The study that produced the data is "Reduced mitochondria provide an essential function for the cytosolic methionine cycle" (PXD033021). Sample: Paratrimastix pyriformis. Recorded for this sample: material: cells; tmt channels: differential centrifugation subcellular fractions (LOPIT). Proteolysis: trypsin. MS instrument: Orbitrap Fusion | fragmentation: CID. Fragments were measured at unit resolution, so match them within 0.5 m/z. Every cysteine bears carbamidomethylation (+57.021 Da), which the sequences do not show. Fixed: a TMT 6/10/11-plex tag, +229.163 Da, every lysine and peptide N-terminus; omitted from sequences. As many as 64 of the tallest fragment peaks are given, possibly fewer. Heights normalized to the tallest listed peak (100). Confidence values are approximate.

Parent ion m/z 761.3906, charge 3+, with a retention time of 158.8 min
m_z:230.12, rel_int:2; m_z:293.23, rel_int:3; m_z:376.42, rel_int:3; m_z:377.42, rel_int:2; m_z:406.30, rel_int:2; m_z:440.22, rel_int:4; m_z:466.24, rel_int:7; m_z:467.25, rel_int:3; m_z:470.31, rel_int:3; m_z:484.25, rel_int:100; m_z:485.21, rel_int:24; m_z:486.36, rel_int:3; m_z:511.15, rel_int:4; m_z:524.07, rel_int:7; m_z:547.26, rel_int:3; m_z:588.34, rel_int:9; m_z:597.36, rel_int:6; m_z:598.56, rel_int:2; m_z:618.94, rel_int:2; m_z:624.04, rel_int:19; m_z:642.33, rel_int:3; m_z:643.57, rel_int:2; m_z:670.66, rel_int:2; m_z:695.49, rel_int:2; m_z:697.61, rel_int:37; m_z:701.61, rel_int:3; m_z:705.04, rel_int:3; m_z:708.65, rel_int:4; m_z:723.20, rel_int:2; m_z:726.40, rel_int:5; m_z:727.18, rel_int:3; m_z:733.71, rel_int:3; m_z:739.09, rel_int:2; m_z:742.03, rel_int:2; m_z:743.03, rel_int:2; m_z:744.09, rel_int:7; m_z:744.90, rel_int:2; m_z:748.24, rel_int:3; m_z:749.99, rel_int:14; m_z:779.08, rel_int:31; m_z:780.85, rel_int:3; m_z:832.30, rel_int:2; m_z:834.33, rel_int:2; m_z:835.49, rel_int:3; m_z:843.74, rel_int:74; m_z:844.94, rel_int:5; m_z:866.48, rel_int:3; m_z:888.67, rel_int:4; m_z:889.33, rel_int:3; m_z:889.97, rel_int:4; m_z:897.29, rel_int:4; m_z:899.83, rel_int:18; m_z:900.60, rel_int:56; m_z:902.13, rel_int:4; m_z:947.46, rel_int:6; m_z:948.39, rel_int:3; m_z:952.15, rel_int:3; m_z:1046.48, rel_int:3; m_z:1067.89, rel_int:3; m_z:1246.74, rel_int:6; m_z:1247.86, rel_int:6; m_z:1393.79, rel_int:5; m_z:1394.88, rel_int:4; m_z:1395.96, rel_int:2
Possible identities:
  AFVDGDIVEAFYELPPDR	confident, 99%
Molecular formula: C103[13C]4H157N22[15N]O32
Monoisotopic mass: 2281.1470 Da
Matched intensity: 63%
Bonds covered: 8 of 17
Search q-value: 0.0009
Observed mass: 2281.150 Da
Explained peaks:
y4-H2O: 466.24
y4: 484.25
y4+i: 485.21
b9^2: 588.34
y5: 597.36
y10^2: 618.94
b10^2: 624.04
b11^2: 697.61
y6: 726.40
b12^2: 779.08
b13^2: 843.74
b14^2: 899.83
b7: 947.46
b7+i: 948.39
b10: 1246.74
b11: 1393.79
b11+i: 1394.88